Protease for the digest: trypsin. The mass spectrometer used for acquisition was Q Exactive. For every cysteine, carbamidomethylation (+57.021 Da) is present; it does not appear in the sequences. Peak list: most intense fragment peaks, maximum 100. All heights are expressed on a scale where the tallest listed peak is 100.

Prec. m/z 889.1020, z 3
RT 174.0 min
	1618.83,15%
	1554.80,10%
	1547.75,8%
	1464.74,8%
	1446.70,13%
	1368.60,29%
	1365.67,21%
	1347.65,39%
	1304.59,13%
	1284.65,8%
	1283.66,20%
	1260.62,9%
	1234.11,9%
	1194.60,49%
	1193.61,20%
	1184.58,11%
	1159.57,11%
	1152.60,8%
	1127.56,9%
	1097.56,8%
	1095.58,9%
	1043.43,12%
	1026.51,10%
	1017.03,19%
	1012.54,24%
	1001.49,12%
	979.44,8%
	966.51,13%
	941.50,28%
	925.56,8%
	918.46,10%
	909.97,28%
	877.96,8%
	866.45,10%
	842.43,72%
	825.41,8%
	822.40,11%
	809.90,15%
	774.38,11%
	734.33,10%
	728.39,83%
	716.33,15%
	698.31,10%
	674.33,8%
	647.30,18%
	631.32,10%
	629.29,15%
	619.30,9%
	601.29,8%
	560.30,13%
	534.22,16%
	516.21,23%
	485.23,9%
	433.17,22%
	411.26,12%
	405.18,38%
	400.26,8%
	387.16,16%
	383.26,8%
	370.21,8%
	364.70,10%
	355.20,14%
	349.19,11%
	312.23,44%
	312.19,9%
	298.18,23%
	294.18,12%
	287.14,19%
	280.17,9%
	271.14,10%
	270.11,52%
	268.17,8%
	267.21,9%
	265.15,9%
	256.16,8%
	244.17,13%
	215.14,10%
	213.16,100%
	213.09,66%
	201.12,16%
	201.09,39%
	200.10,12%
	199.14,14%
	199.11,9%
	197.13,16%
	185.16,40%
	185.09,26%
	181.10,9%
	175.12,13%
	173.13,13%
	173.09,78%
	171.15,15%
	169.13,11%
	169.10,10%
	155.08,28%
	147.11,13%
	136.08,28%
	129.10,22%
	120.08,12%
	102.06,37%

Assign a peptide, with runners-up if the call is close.
AEPDGYTLSIATVSTM(+15.99)AVNPACRPK
Estimated confidence: confident, 99%
Alternatives: none

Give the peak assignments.
m/z 102.06: immonium E
m/z 129.10: y1-H2O
m/z 136.08: immonium Y
m/z 147.11: y1
m/z 173.09: a2
m/z 201.09: b2
m/z 244.17: y2
m/z 270.11: int PDG
m/z 364.70: y6^2+
m/z 400.26: y3
m/z 433.17: int PDGY
m/z 485.23: int PACR
m/z 534.22: int PDGYT
m/z 560.30: y4
m/z 647.30: int PDGYTL
m/z 674.33: y12^2+
m/z 728.39: y6
m/z 774.38: y14^2+
m/z 809.90: y15^2+
m/z 825.41: y7-NH3
m/z 842.43: y7
m/z 866.45: y16^2+
m/z 877.96: y17-CH4SO^2+
m/z 909.97: y17^2+
m/z 941.50: y8
m/z 966.51: y18^2+
m/z 1012.54: y9
m/z 1017.03: y19^2+
m/z 1095.58: y10-CH4SO
m/z 1159.57: y10
m/z 1184.58: y22^2+
m/z 1260.62: y11
m/z 1347.65: y12
m/z 1446.70: y13
m/z 1547.75: y14
m/z 1554.80: y15-CH4SO
m/z 1618.83: y15
Likely co-fragmented peptide: VPTLPDLPTM(+15.99)DESGYK, 2+, precursor 889.93. Ions: b2 197.13, b3 298.18, b4 411.26, y9 1043.43, y12 1368.60